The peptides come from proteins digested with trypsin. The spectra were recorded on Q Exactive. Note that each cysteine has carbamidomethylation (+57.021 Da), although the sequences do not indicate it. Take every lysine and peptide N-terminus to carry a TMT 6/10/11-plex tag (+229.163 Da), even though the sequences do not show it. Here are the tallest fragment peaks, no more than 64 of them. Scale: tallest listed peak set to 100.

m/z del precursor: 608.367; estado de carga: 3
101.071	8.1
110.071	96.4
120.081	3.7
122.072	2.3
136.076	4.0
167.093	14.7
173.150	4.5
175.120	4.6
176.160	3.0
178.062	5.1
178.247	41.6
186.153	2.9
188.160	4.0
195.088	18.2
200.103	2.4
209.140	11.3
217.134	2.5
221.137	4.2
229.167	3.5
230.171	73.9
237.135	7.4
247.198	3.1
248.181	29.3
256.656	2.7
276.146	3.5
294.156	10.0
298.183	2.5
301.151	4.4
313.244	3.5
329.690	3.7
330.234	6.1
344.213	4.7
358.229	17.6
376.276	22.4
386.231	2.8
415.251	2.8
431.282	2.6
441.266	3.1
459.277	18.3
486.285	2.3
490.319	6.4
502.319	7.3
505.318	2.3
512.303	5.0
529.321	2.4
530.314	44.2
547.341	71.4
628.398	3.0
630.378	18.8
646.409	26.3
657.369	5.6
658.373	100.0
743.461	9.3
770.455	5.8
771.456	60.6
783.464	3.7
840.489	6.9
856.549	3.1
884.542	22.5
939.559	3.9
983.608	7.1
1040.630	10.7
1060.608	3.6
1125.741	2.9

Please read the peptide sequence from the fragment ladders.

The precursor has m/z 608.367 and charge 3+, which gives a neutral mass of 1822.079 Da.

y ions read from the C-terminal end; the starting point is water plus a proton (19.018):
y1 376.276: +357.258 = K(+229.16)
y2 490.319: +114.043 = N
y3 547.341: +57.022 = G
y4 646.409: +99.068 = V
y5 783.464: +137.055 = H
y6 840.489: +57.025 = G
y7 939.559: +99.070 = V
Interval from the last y ion to the full peptide (MH+): 883.53 = an unread stretch

b-ion series, N-terminus onward, starting at 1.007 (a proton):
b1 358.229: +357.222 = Q with the terminal +229.16
b2 459.277: +101.048 = T
b3 530.314: +71.037 = A
b4 658.373: +128.059 = Q
b5 771.456: +113.083 = L/I
b6 884.542: +113.086 = L/I
b7 983.608: +99.066 = V
b8 1040.630: +57.022 = G

The matched sequence, QTAQLIVGHVGNK, has a theoretical mass of 1822.083 Da. These steps cannot tell L from I.

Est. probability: 0.99
Identified fragments:
m/z 376.276: y1
m/z 490.319: y2
m/z 547.341: y3
m/z 646.409: y4
m/z 783.464: y5
m/z 840.489: y6
m/z 939.559: y7
m/z 358.229: b1
m/z 459.277: b2
m/z 530.314: b3
m/z 658.373: b4
m/z 771.456: b5
m/z 884.542: b6
m/z 983.608: b7
m/z 1040.630: b8
m/z 628.398: y4-H2O
m/z 441.266: b2-H2O
m/z 512.303: b3-H2O
m/z 330.234: a1
m/z 431.282: a2
m/z 502.319: a3
m/z 630.378: a4
m/z 743.461: a5
m/z 856.549: a6
m/z 167.093: internal-GH-CO
m/z 195.088: internal-GH
m/z 200.103: internal-AQ
m/z 209.140: internal-HV-CO
m/z 237.135: internal-HV
m/z 294.156: internal-VGH
m/z 301.151: internal-TAQ
m/z 101.071: immonium Q
m/z 110.071: immonium H
m/z 230.171: tag ion